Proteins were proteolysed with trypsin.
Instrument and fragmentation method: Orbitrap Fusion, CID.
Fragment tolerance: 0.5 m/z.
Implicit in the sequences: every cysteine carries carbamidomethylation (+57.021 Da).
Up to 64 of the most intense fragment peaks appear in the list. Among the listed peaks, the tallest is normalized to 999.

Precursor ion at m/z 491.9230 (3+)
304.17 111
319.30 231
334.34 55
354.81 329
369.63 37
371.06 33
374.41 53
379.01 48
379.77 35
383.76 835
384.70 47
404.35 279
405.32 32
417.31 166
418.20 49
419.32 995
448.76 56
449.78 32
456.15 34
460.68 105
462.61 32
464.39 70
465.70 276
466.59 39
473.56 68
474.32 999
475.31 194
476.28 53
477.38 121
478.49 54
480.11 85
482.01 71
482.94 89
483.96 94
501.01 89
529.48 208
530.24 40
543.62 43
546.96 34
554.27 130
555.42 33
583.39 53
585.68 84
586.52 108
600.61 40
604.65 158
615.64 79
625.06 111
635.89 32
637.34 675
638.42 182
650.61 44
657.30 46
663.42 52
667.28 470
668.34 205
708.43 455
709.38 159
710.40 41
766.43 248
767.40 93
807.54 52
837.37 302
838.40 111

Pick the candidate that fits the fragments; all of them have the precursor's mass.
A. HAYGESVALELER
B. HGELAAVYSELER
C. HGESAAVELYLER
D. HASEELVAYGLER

D, peptide HASEELVAYGLER. b and y ions matched to peaks: 6 for A, 7 for B, 6 for C and 21 for D.

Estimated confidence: secure
Annotated peaks:
y2 304.17
y3 417.31
y4 474.32
y5 637.34
y5++ 319.30
y6 708.43
y6++ 354.81
y7 807.54
y7++ 404.35
y8++ 460.68
b5 554.27
b6 667.28
b6++ 334.34
b7 766.43
b7++ 383.76
b8 837.37
b8++ 419.32
b9++ 501.01
b10++ 529.48
y3 isotope 418.20
y4 isotope 475.31
b5 isotope 555.42
y5 isotope 638.42
b6 isotope 668.34
y6 isotope 709.38
b7 isotope 767.40
b8 isotope 838.40